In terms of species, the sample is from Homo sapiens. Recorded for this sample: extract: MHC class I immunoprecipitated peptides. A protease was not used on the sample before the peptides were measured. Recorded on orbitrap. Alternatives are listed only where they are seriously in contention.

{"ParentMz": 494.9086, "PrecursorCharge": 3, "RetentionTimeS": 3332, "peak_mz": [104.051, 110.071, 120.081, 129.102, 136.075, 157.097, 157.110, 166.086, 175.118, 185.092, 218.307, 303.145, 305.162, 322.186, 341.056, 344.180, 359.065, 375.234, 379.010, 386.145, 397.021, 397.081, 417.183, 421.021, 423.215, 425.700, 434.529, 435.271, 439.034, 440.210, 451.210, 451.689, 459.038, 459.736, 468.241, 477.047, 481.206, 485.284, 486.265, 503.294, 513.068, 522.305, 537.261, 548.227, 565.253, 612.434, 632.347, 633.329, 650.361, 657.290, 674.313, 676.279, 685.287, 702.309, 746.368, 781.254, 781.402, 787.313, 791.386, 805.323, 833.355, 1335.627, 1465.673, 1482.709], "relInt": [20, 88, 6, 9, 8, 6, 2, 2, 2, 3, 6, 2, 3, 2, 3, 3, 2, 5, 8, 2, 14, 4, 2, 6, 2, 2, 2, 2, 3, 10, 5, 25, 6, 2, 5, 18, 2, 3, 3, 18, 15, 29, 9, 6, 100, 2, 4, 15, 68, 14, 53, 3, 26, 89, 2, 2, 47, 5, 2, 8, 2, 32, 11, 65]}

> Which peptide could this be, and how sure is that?
RYMNHMQSLRF (0.99)

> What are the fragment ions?
166.086 (y1 +F) | 322.186 (y2 +R) | 435.271 (y3 +L) | 522.305 (y4 +S) | 650.361 (y5 +Q) | 781.402 (y6 +M) | 459.736 (y7 2+ +H) | 451.210 (b3 +RYM) | 565.253 (b4 +N) | 702.309 (b5 +H) | 833.355 (b6 +M) | 417.183 (b6 2+) | 481.206 (b7 2+ +Q) | 305.162 (y2-NH3) | 632.347 (y5-H2O) | 633.329 (y5-NH3) | 303.145 (b2-NH3) | 548.227 (b4-NH3) | 685.287 (b5-NH3) | 423.215 (a3) | 537.261 (a4) | 1482.709 (parent) | 485.284 (internal-QSLR) | 104.051 (imm. M) | 110.071 (imm. H) | 120.081 (imm. F) | 136.075 (imm. Y)

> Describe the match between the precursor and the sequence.
theoretical_mz=494.9079; error=+1.3 ppm.

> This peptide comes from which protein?
E3 ubiquitin-protein ligase ARIH1 (ARIH1, Q9Y4X5), residues 420 to 430.

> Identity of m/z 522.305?
The signal at m/z 522.305 is annotated y4: the last 4 residues (SLRF), charge 1+.